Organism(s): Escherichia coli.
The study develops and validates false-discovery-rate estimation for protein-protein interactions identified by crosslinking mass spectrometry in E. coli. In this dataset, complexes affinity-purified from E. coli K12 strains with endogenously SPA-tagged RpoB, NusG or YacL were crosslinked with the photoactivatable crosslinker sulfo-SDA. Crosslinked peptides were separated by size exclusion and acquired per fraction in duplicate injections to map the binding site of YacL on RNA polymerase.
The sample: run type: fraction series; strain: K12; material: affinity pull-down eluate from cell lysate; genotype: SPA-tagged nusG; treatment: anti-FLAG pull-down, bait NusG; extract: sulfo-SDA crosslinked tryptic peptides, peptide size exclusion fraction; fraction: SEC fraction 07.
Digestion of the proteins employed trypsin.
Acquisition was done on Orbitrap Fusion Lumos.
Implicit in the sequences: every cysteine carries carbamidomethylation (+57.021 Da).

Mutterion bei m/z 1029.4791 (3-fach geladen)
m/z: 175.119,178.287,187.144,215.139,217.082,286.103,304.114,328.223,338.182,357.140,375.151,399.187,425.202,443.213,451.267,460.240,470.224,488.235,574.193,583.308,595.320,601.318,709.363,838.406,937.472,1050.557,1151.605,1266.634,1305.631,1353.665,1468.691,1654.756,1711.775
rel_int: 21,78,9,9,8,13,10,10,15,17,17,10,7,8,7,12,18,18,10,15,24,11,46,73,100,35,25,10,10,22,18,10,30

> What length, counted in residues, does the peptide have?
Length: 30 residues.

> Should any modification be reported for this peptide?
Yes, the peptide is modified: oxidation on M11.

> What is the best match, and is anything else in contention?
ASDTLLAGGTM(+15.99)NNLGGEDSDTIVENGSIYR [0.99]

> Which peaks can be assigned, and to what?
937.472 is y8 | 838.406 is y7 | 709.363 is y6 | 1050.557 is y9 | 1711.775 is y16 | 1151.605 is y10 | 595.320 is y5 | 1353.665 is y12 | 175.119 is y1 | 1468.691 is y13 | 470.224 is b5-18 | 488.235 is b5 | 357.140 is b4-18 | 375.151 is b4 | 338.182 is y2 | 583.308 is b6-18 | 286.103 is internal SDT-18 | 460.240 is y8-18^2 | 601.318 is b6 | 328.223 is internal TLL | 1654.756 is y15 | 304.114 is internal SDT | 1266.634 is y11 | 215.139 is internal TL | 187.144 is internal TL-28 | 217.082 is internal DT | 451.267 is y3

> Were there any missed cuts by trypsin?
No site was missed.

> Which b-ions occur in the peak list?
b4, b5 and b6.

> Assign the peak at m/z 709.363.
For m/z 709.363, the assignment is y6: the last 6 residues (NGSIYR), charge 1+.